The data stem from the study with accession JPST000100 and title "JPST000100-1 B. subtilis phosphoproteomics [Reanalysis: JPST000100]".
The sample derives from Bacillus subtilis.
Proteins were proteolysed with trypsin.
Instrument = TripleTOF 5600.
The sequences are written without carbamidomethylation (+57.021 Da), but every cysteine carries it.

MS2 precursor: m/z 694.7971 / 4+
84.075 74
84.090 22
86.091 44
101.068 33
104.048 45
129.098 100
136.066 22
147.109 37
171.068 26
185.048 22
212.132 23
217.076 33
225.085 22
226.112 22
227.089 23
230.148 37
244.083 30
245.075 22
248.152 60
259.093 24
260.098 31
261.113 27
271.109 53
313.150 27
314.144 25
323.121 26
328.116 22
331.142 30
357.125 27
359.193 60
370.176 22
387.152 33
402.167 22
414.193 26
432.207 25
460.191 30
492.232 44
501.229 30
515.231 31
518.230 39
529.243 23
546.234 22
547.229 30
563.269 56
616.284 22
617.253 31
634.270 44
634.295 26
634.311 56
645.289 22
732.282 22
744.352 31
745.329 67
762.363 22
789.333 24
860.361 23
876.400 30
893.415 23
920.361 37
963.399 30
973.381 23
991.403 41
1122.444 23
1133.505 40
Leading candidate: SDKTDSSTAMQDMREEAMQAADETK, probability 0.90
Elemental formula: C107H178N32O48S3
Calculated monoisotopic mass: 2775.1633 Da
Precursor mass error: -1.5 ppm
Explained intensity: 34%
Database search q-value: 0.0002
From protein: Uncharacterized protein YtxH (ytxH, P40780)
Neutral mass: 2775.159 Da
Labelled peaks:
492.232: y4
563.269: y5 +A
634.311: y6 +A
762.363: y7 +Q
893.415: y8 +M
432.207: b4
547.229: b5 +D
634.270: b6 +S
230.148: y2-H2O
359.193: y3-H2O
546.234: y5-NH3
616.284: y6-H2O
744.352: y7-H2O
745.329: y7-NH3
313.150: b3-H2O
414.193: b4-H2O
617.253: b6-NH3
331.142: int AMQ
387.152: int AADE
460.191: int EAMQ